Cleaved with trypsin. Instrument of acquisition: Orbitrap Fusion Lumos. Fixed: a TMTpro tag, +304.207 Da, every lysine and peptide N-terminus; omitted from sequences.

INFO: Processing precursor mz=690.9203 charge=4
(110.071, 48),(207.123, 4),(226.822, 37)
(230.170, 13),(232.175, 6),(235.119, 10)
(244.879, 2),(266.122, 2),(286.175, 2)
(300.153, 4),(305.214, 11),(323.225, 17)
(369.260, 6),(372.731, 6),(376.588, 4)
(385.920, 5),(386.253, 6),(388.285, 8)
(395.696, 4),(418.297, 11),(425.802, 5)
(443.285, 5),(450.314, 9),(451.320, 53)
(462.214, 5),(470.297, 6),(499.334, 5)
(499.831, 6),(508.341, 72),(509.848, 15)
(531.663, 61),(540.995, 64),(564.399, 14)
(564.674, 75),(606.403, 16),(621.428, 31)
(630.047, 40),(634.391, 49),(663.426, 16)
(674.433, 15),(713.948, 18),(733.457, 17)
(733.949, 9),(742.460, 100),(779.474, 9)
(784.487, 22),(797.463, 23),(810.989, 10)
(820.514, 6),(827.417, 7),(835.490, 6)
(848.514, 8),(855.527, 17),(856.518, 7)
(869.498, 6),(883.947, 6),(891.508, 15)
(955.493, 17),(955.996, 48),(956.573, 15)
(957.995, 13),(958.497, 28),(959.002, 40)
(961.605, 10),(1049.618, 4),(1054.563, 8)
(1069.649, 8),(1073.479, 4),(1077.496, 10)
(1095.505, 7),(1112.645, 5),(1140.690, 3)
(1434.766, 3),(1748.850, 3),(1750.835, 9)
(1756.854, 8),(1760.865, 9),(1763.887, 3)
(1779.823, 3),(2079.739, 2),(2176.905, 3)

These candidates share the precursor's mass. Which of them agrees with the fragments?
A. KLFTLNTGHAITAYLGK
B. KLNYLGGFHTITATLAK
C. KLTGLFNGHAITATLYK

KLFTLNTGHAITAYLGK, candidate A. Per candidate, the matched b and y ions number 18 for A, 3 for B and 3 for C.

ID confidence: 0.99
Identified fragments: 110.07 imm H | 286.18 int(AIT) | 305.21 cleaved tag | 369.26 b1++ | 425.80 b2++ | 451.32 y1 | 499.33 b3++ | 499.83 b3++ isotope | 508.34 y2 | 541.00 b9+++ | 564.67 b10+++ | 606.40 b5++ | 621.43 y3 | 663.43 b6++ | 713.95 b7++ | 733.46 b8-H2O++ | 733.95 b8-NH3++ | 742.46 b8++ | 784.49 y4 | 810.99 b9++ | 855.53 y5 | 956.57 y6 | 1069.65 y7 | 1140.69 y8